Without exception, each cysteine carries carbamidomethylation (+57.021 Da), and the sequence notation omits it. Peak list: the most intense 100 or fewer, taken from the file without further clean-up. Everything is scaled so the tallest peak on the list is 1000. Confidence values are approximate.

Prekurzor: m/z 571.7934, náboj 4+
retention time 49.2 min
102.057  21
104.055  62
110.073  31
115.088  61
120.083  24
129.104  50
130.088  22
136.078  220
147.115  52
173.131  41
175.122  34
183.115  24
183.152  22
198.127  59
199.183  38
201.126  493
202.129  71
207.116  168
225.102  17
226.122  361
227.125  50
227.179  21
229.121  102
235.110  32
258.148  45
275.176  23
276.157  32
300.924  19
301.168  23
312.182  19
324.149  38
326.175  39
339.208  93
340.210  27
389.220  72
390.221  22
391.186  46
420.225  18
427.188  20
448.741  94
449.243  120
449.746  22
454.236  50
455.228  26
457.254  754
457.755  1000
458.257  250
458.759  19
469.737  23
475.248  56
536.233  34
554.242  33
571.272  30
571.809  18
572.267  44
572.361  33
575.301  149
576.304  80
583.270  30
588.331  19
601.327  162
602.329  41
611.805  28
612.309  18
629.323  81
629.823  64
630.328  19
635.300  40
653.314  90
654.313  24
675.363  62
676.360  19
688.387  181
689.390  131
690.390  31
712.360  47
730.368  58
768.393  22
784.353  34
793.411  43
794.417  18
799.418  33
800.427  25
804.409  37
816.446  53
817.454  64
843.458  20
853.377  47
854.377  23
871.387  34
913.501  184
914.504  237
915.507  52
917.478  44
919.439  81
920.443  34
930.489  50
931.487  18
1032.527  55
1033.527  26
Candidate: AYNMIHSPIPQIDESIYHR (probable)
Modified residues: none | Theoretical neutral mass: 2283.1106 Da | Mass error: +14.8 ppm | Explained intensity: 15% | Cleavages seen: 10 of 18 | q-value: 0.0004 | Neutral mass: 2283.144 Da
Identified fragments:
175.122	y1
312.182	y2
475.248	y3
588.331	y4
675.363	y5
804.409	y6
919.439	y7
1032.527	y8
629.323	y10++
235.110	b2
207.116	a2
102.057	imm(E)
104.055	imm(M)
110.073	imm(H)
136.078	imm(Y)
629.823	y10++ isotope
630.328	y10++ 2nd isotope
676.360	y5 isotope
920.443	y7 isotope
1033.527	y8 isotope
Likely also present: HWETVMSIEPIDEK (3+), giving y1 147.115, y2 276.157, b2 324.149, y3 391.186, b4 554.242, y5 601.327, b5 653.314, y6 730.368, b6 784.353, y7 843.458, b7 871.387, y8 930.489

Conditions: Sample details: material: bacterial cells; medium: meat simulation medium; time: exponential growth phase. Digestion of the proteins employed trypsin. Recorded with HCD fragmentation (instrument: Q Exactive HF-X).